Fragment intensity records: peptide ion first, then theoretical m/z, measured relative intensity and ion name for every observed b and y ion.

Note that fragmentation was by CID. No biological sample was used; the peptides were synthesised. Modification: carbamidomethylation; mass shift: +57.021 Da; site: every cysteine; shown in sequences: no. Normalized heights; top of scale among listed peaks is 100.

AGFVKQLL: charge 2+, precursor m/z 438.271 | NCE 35
129.066 2 b2
132.102 17 y1
245.186 10 y2
276.134 17 b3
316.182 2 b6 2+
373.245 38 y3
374.242 67 y6 2+
375.203 26 b4
402.753 3 y7 2+
501.340 41 y4
503.298 3 b5
600.408 36 y5
631.356 19 b6
744.440 100 b7
747.476 8 y6
804.498 4 y7

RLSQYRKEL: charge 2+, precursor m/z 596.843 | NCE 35
243.145 5 b4 2+
270.192 3 b2
357.224 3 b3
389.239 13 y3
402.727 26 b6 2+
462.251 5 y7 2+
466.775 100 b7 2+
485.283 10 b4
518.793 8 y8 2+
531.296 51 b8 2+
545.341 3 y4
648.346 10 b5
708.404 5 y5
804.448 13 b6
836.462 3 y6
923.495 15 y7
1036.579 18 y8

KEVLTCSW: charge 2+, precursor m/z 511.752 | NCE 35
205.097 37 y1
258.145 4 b2
292.129 34 y2
357.213 38 b3
366.191 1 b6 2+
409.707 2 b7 2+
452.160 69 y3
470.297 100 b4
553.208 87 y4
571.345 62 b5
666.292 30 y5
731.376 37 b6
765.360 8 y6
818.408 72 b7

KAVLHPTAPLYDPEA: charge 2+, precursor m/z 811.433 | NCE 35
316.150 41 y3
412.292 3 b4
431.177 12 y4
514.816 1 b10 2+
549.351 34 b5
594.241 4 y5
596.348 4 b11 2+
646.404 2 b6
653.861 14 b12 2+
702.388 8 b13 2+
747.451 5 b7
766.909 49 b14 2+
804.377 8 y7
818.488 16 b8
875.415 4 y8
976.462 1 y9
1028.625 16 b10
1073.515 32 y10
1191.688 30 b11
1210.574 5 y11
1306.715 100 b12
1323.658 2 y12
1422.726 1 y13
1493.763 2 y14

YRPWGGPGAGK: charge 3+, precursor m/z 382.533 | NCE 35
147.113 3 y1
204.134 5 y2
215.126 100 y5 2+
243.637 35 y6 2+
272.148 14 y7 2+
275.171 5 y3
302.156 36 b4 2+
320.172 21 b2
330.666 37 b5 2+
332.193 32 y4
359.177 88 b6 2+
365.188 19 y8 2+
407.703 13 b7 2+
413.714 54 y9 2+
417.224 2 b3
429.246 67 y5
436.214 6 b8 2+
471.733 4 b9 2+
486.267 26 y6
491.764 11 y10 2+
500.243 3 b10 2+
543.289 39 y7
603.304 13 b4
660.325 17 b5
717.347 30 b6
729.368 2 y8

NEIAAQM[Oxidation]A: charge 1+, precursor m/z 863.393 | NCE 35
357.177 8 b3
365.149 18 y3
428.214 8 b4
436.186 24 y4
499.251 16 b5
507.223 30 y5
620.307 51 y6
627.310 36 b6
749.350 5 y7
774.345 100 b7

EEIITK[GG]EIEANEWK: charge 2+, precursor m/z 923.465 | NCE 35
333.192 30 y2
372.177 25 b3
445.224 5 y7 2+
462.235 12 y3
485.261 19 b4
576.278 46 y4
586.308 32 b5
630.815 10 y9 2+
647.315 78 y5
681.338 67 y10 2+
737.880 45 y11 2+
757.373 2 b12 2+
776.357 100 y6
794.422 44 y12 2+
828.446 24 b6
850.412 6 b13 2+
858.944 14 y13 2+
889.441 61 y7
957.489 12 b7
1018.484 87 y8
1070.573 27 b8
1199.615 27 b9
1260.622 48 y9
1270.652 19 b10
1361.670 94 y10
1384.695 8 b11
1474.754 24 y11
1513.738 16 b12
1587.838 1 y12
1699.817 9 b13

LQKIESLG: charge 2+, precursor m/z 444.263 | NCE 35
189.123 6 y2
242.150 38 b2
276.155 8 y3
350.205 4 b6 2+
370.245 6 b3
387.721 7 y7 2+
405.198 7 y4
406.747 56 b7 2+
483.329 8 b4
518.282 7 y5
612.372 19 b5
646.377 100 y6
699.404 17 b6
774.436 13 y7
812.488 1 b7